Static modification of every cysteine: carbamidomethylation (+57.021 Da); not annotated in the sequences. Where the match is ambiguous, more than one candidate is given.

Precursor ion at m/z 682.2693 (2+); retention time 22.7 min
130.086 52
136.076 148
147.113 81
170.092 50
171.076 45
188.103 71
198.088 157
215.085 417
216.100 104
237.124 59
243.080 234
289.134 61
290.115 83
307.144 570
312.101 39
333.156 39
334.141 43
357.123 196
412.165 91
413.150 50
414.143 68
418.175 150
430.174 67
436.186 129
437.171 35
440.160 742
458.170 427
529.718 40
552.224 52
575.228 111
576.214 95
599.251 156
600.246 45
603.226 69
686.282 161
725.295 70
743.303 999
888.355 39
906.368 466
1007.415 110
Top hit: CVN[Ammonia-loss]TYGSYECK
Estimated probability: 55%
Observed mass: 1362.524 Da
What each peak is: y1-NH3 = 130.09 | immonium Y = 136.08 | y1 = 147.11 | y2-H2O = 289.13 | y2-NH3 = 290.12 | y2 = 307.14 | b3 = 357.12 | y3-H2O = 418.18 | a4 = 430.17 | y3 = 436.19 | b4-H2O = 440.16 | b4 = 458.17 | y4 = 599.25 | b5-H2O = 603.23 | y5 = 686.28 | y6-H2O = 725.30 | y6 = 743.30 | y7-H2O = 888.36 | y7 = 906.37 | y8 = 1007.42

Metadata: Sample from Homo sapiens. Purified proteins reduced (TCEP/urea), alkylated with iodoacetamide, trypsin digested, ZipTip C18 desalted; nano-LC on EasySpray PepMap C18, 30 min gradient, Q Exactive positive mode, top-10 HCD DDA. Conditions of this sample: strain: HEK293T; material: recombinant protein purified from conditioned medium; genotype: wild type; protein: FBN1 C-terminal fragment. Peptides were generated by digestion with trypsin. Spectra from Q Exactive, fragmentation method HCD.